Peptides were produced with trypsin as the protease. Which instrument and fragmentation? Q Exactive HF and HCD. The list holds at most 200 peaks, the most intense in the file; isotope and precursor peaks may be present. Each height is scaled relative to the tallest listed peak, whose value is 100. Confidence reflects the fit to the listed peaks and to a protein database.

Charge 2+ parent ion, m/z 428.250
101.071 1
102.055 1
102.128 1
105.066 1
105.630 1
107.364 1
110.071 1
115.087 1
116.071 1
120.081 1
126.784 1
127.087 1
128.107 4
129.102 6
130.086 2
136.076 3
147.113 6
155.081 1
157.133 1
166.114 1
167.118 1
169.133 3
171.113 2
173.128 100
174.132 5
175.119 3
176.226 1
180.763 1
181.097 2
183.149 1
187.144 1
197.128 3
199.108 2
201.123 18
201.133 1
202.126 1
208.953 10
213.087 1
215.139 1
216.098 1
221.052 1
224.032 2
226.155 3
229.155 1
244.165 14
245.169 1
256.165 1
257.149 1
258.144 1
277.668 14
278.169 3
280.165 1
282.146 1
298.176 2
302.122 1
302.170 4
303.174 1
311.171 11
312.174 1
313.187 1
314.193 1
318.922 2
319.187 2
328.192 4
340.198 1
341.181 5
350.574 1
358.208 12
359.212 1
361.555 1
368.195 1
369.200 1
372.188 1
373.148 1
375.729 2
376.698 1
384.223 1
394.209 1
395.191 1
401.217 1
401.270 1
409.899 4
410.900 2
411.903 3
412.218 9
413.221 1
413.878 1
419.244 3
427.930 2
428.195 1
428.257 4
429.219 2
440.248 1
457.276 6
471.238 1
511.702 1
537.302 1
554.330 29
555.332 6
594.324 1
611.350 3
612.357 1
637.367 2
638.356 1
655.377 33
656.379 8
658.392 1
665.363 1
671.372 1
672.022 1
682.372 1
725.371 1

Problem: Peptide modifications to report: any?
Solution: No, nothing to report.

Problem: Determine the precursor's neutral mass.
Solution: 854.485 Da, the result of (m/z minus 1.00728) times 2.

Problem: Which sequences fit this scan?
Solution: SITPVNPK (near certain)

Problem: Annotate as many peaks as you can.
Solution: y1 at 147.113; y2 at 244.165; y3 at 358.208; y4 at 457.276; y5 at 554.330; y5++ at 277.668; y6 at 655.377; y6++ at 328.192; b2 at 201.123; b3 at 302.170; y1-H2O at 129.102; y1-NH3 at 130.086; y2-H2O at 226.155; y3-H2O at 340.198; y3-NH3 at 341.181; y4-NH3 at 440.248; y5-NH3 at 537.302; y6-H2O at 637.367; y6-NH3 at 638.356; y6-H2O++ at 319.187; y7-H2O++ at 375.729; b6-H2O at 594.324; a2 at 173.128; prec-H2O++ at 419.244; int. PV-CO at 169.133; int. TP-CO at 171.113; int. TP-H2O at 181.097; int. IT-CO at 187.144; int. PV at 197.128; int. TP at 199.108; int. IT at 215.139; int. TPV-H2O at 280.165; int. TPV at 298.176; int. PVN at 311.171; int. TPVN at 412.218; a2 isotope at 174.132; b2 isotope at 202.126; y2 isotope at 245.169; y5++ isotope at 278.169; b3 isotope at 303.174; int. PVN isotope at 312.174; y3 isotope at 359.212; int. TPVN isotope at 413.221; y5 isotope at 555.332; y6 isotope at 656.379

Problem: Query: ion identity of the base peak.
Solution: m/z 173.128 is identified as a2, representing the first 2 residues (SI), charge 1+, minus CO.

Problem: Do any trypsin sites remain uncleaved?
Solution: No missed cleavages.

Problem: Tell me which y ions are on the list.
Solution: y1, y2, y3, y4, y5 and y6.

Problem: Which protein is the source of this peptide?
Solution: Protein COFACTOR ASSEMBLY OF COMPLEX C SUBUNIT B CCB4, chloroplastic (CCB4, Q6NQK9, Arabidopsis thaliana), residues 128 to 135; number of other genes with the same peptide: 2.